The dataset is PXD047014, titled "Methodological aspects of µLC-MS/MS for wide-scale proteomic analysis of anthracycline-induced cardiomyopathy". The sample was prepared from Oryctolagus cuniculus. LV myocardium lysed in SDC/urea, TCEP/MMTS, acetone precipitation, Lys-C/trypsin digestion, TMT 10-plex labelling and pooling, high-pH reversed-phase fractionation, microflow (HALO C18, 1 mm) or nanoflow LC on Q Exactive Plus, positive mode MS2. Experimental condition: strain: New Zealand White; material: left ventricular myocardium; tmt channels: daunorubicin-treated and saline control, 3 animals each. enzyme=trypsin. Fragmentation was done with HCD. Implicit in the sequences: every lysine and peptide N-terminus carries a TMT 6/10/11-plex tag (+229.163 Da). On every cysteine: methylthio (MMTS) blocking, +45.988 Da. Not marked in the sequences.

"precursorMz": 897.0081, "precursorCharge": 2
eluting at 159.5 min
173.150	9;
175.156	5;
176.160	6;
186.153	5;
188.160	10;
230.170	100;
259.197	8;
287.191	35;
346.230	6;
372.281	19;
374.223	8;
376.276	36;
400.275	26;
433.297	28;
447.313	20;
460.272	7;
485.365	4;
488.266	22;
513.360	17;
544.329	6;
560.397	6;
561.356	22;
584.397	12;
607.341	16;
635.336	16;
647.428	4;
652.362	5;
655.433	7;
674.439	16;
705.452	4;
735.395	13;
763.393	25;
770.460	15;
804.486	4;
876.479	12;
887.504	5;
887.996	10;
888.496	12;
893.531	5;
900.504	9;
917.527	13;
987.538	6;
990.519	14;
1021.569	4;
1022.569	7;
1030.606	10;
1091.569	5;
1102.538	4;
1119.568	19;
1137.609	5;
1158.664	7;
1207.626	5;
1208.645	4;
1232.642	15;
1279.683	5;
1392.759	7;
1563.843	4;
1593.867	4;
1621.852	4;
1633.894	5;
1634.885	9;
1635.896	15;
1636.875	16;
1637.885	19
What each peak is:
ion	m/z
y1 +K	376.276
y2 +G	433.297
y3 +Q	561.356
y4 +L	674.439
y6 +NE	917.527
y7 +L	1030.606
y8 +Q	1158.664
b1 +G	287.191
b2 +S	374.223
b3 +N	488.266
b4 +F	635.336
b5 +Q	763.393
b6 +L	876.479
b7 +N	990.519
b8 +E	1119.568
b9 +L	1232.642
y3-NH3	544.329
y6-NH3	900.504
b8-NH3	1102.538
a1	259.197
a2	346.230
a3	460.272
a4	607.341
a5	735.395
a8	1091.569
precursor-H2O(2+)	887.996
precursor-NH3(2+)	888.496
tag ion	230.170
Top candidate: GSNFQLNELQGK
ID confidence: 0.99
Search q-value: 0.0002 | Neutral mass: 1792.002 Da
Likely also present: GILAADESTGSIAK, charge 2, m/z 896.02; its peaks: b2 400.275, y2 447.313, b3 513.360, y3 560.397, b4 584.397, y4 647.428, b5 655.433, b6 770.460, y8 1021.569